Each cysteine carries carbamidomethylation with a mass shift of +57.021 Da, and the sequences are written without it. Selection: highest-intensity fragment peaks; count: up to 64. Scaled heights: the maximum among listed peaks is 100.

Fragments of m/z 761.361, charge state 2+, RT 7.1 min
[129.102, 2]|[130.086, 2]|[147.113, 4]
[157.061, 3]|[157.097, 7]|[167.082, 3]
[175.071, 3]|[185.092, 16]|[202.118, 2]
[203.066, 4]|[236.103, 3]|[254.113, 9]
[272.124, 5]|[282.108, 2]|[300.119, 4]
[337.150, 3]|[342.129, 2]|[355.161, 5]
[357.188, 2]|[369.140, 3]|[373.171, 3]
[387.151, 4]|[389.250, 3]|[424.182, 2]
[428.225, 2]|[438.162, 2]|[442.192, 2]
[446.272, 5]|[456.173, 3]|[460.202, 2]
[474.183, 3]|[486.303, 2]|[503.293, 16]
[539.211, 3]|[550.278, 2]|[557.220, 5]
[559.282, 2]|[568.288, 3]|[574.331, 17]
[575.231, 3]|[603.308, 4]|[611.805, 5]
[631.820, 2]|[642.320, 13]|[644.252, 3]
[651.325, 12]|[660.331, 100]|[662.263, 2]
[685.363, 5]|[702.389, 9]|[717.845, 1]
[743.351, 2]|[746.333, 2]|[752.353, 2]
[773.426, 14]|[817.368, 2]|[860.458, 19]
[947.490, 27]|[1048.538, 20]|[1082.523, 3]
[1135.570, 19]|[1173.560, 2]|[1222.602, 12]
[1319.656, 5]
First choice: SDPSSTSSAQAGGK[GG]K [0.99]
Modifications: a diglycine remnant of ubiquitin on K14
Cleavages seen: 14 of 14
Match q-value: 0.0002
Source protein: 26S proteasome regulatory subunit RPN2 (A0A0F7SWE1)
Protein positions: 968-982
Protein's organism: Phaffia rhodozyma
Peak assignments: 129.102 y(1)-H2O, 130.086 y(1)-NH3, 147.113 y(1), 157.097 PS-CO internal, 167.082 PS-H2O internal, 175.071 a(2), 185.092 PS internal, 203.066 b(2), 272.124 a(3), 282.108 b(3)-H2O, 300.119 b(3), 357.188 GGK[GG] internal, 369.140 b(4)-H2O, 373.171 PSST internal, 387.151 b(4), 389.250 y(2), 428.225 AGGK[GG] internal, 446.272 y(3), 456.173 b(5)-H2O, 460.202 PSSTS internal, 474.183 b(5), 503.293 y(4), 557.220 b(6)-H2O, 559.282 y(11)-H2O 2+, 568.288 y(11) 2+, 574.331 y(5), 575.231 b(6), 611.805 y(12) 2+, 644.252 b(7)-H2O, 651.325 y(13)-H2O 2+, 660.331 y(13) 2+, 662.263 b(7), 685.363 y(6)-NH3, 702.389 y(6), 717.845 y(14) 2+, 752.353 p-H2O 2+, 773.426 y(7), 860.458 y(8), 947.490 y(9), 1048.538 y(10), 1135.570 y(11), 1222.602 y(12), 1319.656 y(13)

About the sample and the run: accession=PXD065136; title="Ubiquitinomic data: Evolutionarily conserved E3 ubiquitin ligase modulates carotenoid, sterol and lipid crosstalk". The sample was sourced from Phaffia rhodozyma. Sample details: strain: CBS 6938; genotype: wild type; material: cells; time: 12 h culture; extract: K-ε-GG ubiquitin remnant peptide enrichment. Proteins were digested with trypsin. Run on Q Exactive HF-X, fragmented with HCD.